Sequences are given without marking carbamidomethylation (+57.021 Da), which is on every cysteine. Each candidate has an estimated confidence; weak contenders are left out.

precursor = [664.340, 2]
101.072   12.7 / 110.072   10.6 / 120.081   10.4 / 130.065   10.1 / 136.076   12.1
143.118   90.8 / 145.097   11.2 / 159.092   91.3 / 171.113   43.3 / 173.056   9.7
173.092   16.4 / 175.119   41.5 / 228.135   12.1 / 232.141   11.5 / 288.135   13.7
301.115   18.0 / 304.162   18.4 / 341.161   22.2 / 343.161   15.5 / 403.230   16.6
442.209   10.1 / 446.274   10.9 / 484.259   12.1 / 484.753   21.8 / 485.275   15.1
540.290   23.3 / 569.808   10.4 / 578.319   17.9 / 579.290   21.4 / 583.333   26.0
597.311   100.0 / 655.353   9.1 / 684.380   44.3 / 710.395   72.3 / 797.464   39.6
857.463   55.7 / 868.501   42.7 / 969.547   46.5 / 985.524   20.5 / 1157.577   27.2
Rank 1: GLGDQFLGHVER 0.99
Formula: C58H90N18O18
Calculated mass: 1326.6680 Da
Intensity explained: 59%
Source protein: GTPase Obg (obg, A1B9C8)
Location: 225-236
Protein's organism: Paracoccus denitrificans
Order not fixed by the main ion series: G1-L2
Explained peaks: imm. Q at 101.072; imm. H at 110.072; imm. F at 120.081; a2 at 143.118; b2 at 171.113; int(GD) at 173.056; y1 at 175.119; b3 at 228.135; int(GDQ) at 301.115; y2 at 304.162; b4 at 343.161; y3 at 403.230; y8-H2O++ at 484.259; y8-NH3++ at 484.753; y4 at 540.290; y10++ at 579.290; y5 at 597.311; y6 at 710.395; y7 at 857.463; y8 at 985.524; y10 at 1157.577
Probable second peptide in the scan: ATWTALTHTIGR (2+), giving b2 at 173.092; y2 at 232.141; y4 at 446.274; y5 at 583.333; y6 at 684.380; y7 at 797.464; y8 at 868.501; y9 at 969.547

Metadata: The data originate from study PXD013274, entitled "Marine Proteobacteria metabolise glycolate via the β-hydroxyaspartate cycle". Organism: Paracoccus denitrificans PD1222. Mid-exponential cells in minimal medium with succinate or glycolate; SDS lysis with heat and sonication, TCEP reduction, iodoacetamide alkylation, SP3 cleanup, trypsin digestion, C18 desalting; LC-MS/MS on Q Exactive. Sample conditions: strain: PD1222; material: cells; time: mid-exponential phase; extract: SDS lysate, tryptic peptides (SP3). Peptides were produced with trypsin as the protease. The instrument used was Q Exactive.